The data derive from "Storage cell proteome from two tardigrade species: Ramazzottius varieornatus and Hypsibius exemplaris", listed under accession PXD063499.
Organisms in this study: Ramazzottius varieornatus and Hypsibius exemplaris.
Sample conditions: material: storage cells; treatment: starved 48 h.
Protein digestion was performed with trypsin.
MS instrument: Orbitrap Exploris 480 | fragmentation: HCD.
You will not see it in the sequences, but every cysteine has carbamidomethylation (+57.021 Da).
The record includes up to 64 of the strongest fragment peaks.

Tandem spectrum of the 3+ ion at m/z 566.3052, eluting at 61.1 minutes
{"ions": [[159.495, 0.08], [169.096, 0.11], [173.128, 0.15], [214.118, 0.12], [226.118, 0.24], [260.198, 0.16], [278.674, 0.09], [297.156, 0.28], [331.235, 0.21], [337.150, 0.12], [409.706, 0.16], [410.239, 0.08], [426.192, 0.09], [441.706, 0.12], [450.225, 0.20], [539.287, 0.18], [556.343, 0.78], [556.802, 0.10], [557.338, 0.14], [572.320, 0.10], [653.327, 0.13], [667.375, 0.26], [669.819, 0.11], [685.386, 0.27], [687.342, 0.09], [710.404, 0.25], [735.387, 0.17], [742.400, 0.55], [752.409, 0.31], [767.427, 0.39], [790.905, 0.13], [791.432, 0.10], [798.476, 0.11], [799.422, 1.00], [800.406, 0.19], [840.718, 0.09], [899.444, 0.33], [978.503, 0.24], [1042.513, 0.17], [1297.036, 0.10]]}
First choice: VNGRPLDM[Oxidation]IEPQALK, almost certain
PTMs: oxidation on M8
Formula: C73H125N21O23S
Calculated monoisotopic mass: 1695.8978 Da
Protein: Small ribosomal subunit protein uS9 (RvY_01605-1, A0A1D1UH63)
Taxon: Ramazzottius varieornatus
Stretches of unproven order: G3-D7, P11-Q12, L14-K15
What each peak is:
y2 260.198
y3 331.235
y5 556.343
y5++ 278.674
y6 685.386
y7 798.476
y13++ 742.400
y14++ 799.422
b2 214.118
b7 752.409
b8 899.444
b8++ 450.225
y6-H2O 667.375
y9-H2O 1042.513
y13-CH4SO++ 710.404
y14-CH4SO++ 767.427
y14-NH3++ 790.905
b7-NH3 735.387
b8-NH3++ 441.706
internal-PQ 226.118
internal-PQA 297.156
internal-PQAL 410.239